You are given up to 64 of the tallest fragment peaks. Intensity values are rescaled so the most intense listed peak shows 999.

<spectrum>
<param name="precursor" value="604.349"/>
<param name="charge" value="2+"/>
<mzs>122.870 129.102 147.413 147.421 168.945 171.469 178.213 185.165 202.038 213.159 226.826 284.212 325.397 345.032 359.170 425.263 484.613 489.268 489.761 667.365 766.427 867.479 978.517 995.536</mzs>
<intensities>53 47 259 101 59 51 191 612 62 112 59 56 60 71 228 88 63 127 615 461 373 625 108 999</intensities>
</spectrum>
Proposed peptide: LVQTVNQHLR
Certainty: very strong, 99%
Chemical formula: C52H90N18O15
Calculated mass: 1206.6833 Da
Bonds covered: 5 of 9
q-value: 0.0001
From protein: Uncharacterized protein LOC113507609 isoform X1 (LOC113507609, A0A7E5X1H3)
Position in protein: 1434-1443
Order not fixed by the main ion series: L1-V2, N6-Q7, H8-R10
Fragment matches: 185.165 [a2], 213.159 [b2], 425.263 [y3], 489.268 [y8-H2O^2+], 489.761 [y8-NH3^2+], 667.365 [y5], 766.427 [y6], 867.479 [y7], 978.517 [y8-NH3], 995.536 [y8]

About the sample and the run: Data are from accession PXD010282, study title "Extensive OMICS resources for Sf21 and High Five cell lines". Species in the dataset: Spodoptera frugiperda and Trichoplusia ni. Conditions of this sample: strain: High Five; material: cells; extract: tryptic peptides, high pH reversed-phase prefractionated; method: MaxQuant Andromeda peak list, HCD FTMS. Proteins were subjected to digestion with trypsin. The software merged each recognised isotope cluster into one peak at charge 1.